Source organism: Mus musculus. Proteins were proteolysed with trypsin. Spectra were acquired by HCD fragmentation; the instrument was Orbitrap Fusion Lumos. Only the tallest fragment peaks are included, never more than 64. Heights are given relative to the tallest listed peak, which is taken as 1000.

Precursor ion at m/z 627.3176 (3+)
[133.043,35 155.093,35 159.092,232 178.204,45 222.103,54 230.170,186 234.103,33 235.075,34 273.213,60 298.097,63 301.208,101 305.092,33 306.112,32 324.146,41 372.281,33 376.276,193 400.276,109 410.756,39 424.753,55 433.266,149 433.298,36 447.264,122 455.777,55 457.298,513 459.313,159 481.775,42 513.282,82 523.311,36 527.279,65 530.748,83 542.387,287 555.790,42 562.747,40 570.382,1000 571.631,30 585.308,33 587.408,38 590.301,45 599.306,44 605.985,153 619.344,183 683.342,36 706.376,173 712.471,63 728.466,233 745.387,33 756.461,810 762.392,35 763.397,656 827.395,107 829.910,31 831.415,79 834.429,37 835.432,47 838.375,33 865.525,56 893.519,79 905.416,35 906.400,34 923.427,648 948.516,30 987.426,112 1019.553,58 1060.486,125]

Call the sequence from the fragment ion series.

The precursor is at m/z 627.3176, its charge is 3+, and its neutral mass is 1878.931 Da.

y-ion series, C-terminus onward, starting at 19.018 (water plus a proton):
y1 376.276: +357.258 = K(+229.16)
y2 523.311: +147.035 = M(+15.99)
y3 683.342: +160.031 = C(+57.02)
y5 827.395: +144.053 = maybe G + S; order not shown
y6 987.426: +160.031 = C(+57.02)
Taking the last y ion from MH+ leaves 892.51 = an unresolved gap

b series, N-terminal residue first, counted from a proton (1.007):
b1 301.208: +300.201 = A with the terminal +229.16
b2 400.276: +99.068 = V
b3 457.298: +57.022 = G
b4 570.382: +113.084 = L/I
b5 756.461: +186.079 = W
b6 893.519: +137.058 = H

Partial sequence: (tmt)-AVGLWHC(cam)(144.053 Da)C(cam)M(ox)K(tmt). L is written for L/I.

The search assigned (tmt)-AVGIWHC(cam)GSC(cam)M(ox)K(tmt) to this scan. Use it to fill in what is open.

144.053: GS, 144.053 by calculation
Whole peptide: calculated 1878.931 Da, measured 1878.931.

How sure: 99%
Peak identities: 376.276 [y_1 +K(tmt)], 523.311 [y_2 +M(ox)], 683.342 [y_3 +C(cam)], 827.395 [y_5 +GS], 987.426 [y_6 +C(cam)], 562.747 [y_7^2+ +H], 301.208 [b_1 +(tmt)-A], 400.276 [b_2 +V], 457.298 [b_3 +G], 570.382 [b_4 +I], 756.461 [b_5 +W], 893.519 [b_6 +H], 447.264 [b_6^2+], 527.279 [b_7^2+ +C(cam)], 555.790 [b_8^2+ +G], 599.306 [b_9^2+ +S], 459.313 [y_2-CH4SO], 619.344 [y_3-CH4SO], 706.376 [y_4-CH4SO], 763.397 [y_5-CH4SO], 923.427 [y_6-CH4SO], 1060.486 [y_7-CH4SO], 530.748 [y_7-CH4SO^2+], 590.301 [b_9-H2O^2+], 273.213 [a_1], 372.281 [a_2], 542.387 [a_4], 728.466 [a_5], 865.525 [a_6], 605.985 [prec-CH4SO^3+], 298.097 [internal HC(cam)], 305.092 [internal C(cam)GS], 324.146 [internal WH], 133.043 [imm. C(cam)], 159.092 [imm. W], 230.170 [intact tag]